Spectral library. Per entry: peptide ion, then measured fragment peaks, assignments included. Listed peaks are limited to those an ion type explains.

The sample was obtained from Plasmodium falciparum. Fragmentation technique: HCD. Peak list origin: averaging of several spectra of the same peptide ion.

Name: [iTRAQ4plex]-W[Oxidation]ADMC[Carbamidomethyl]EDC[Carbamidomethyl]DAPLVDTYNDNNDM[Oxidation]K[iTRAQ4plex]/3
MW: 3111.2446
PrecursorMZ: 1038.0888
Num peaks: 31
133.041 12 Imm-C(cam)
136.074 12 Imm-Y
183.148 46 int PL-CO
211.143 59 int PL
276.062 17 int DC[Carbamidomethyl]
291.212 35 y(1)
310.209 18 int PLV
347.101 9 int C[Carbamidomethyl]DA
391.087 14 int DC[Carbamidomethyl]D
425.236 49 int PLVD
438.250 19 y(2)
533.242 30 b(3)
664.284 42 b(4)
781.350 25 y(5)
824.307 25 b(5)
832.373 13 y(6)-CH4SO
840.872 22 y(13)-H2O(2+)
849.880 29 y(13)(2+)
896.376 26 y(6)
897.395 22 y(6)+i
946.424 19 y(7)-CH4SO
953.355 24 b(6)
1010.431 54 y(7)
1011.421 20 y(7)+i
1068.378 44 b(7)
1173.492 33 y(8)
1274.526 23 y(9)
1343.424 46 b(9)
1389.564 45 y(10)
1414.472 100 b(10)
1488.597 10 y(11)
Confidence: probable, 95%